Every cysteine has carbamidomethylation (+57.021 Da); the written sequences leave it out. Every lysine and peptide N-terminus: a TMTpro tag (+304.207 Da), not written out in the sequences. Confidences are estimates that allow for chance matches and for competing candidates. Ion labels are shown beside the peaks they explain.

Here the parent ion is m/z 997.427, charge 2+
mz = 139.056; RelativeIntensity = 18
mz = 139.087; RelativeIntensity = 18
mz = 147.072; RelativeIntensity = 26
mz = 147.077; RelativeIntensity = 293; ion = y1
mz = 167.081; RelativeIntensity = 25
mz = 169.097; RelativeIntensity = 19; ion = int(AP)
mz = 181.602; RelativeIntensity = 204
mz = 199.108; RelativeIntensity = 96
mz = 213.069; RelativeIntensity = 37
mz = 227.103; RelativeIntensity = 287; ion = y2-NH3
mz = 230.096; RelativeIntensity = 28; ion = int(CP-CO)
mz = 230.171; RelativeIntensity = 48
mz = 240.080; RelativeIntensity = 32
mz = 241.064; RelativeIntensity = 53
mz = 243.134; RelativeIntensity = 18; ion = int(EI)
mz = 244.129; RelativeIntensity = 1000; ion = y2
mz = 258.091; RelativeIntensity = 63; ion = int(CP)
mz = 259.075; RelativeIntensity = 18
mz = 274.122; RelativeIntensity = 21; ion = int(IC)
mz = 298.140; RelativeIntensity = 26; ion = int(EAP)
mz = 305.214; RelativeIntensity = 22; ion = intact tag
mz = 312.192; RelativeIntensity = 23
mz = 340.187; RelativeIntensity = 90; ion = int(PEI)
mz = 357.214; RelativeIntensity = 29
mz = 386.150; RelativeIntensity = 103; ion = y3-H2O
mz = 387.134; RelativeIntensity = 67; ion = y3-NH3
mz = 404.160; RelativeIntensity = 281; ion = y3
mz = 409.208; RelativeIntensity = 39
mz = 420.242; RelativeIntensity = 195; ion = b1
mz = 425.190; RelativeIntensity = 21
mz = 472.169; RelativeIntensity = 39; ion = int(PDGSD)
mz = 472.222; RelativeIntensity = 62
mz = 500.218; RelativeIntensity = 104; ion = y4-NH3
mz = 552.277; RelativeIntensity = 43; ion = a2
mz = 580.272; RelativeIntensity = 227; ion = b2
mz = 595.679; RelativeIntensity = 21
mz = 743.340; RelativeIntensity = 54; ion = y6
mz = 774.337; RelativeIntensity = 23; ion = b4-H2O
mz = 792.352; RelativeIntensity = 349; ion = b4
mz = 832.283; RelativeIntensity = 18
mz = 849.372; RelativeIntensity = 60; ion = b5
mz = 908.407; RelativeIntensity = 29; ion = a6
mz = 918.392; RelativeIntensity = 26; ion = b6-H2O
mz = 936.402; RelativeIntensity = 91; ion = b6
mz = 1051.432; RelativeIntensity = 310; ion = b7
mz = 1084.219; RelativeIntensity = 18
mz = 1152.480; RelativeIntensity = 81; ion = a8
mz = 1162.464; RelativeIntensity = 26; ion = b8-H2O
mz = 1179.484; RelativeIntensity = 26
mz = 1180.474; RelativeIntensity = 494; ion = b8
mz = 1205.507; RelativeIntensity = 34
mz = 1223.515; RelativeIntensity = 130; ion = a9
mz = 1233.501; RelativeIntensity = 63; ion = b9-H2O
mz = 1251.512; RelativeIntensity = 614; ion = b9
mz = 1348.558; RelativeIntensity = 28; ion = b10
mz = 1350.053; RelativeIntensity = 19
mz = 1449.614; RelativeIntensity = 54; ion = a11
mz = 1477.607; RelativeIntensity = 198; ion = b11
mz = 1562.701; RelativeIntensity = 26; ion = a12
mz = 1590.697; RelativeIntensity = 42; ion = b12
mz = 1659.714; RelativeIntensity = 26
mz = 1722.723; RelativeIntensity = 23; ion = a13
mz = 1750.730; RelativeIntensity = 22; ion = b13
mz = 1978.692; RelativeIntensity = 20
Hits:
1. DCPDGSDEAPEICPQ (very high)
Modified residues: only the fixed ones
Calculated monoisotopic mass: 1992.8366 Da
Bond coverage: 13 of 14
Protein match: Prolow-density lipoprotein receptor-related protein 1 (Lrp1, Q91ZX7)
Position in protein: 53-67
Taxon: Mus musculus
Neutral mass: 1992.839 Da
Cleavage: one end was not made by the enzyme

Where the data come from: Taxonomy: Mus musculus. Recorded for this sample: multiplex: pooled TMTpro-16plex channels of mixed experimental conditions. enzyme=trypsin. Tandem mass spectra were obtained on Orbitrap Eclipse by means of HCD fragmentation.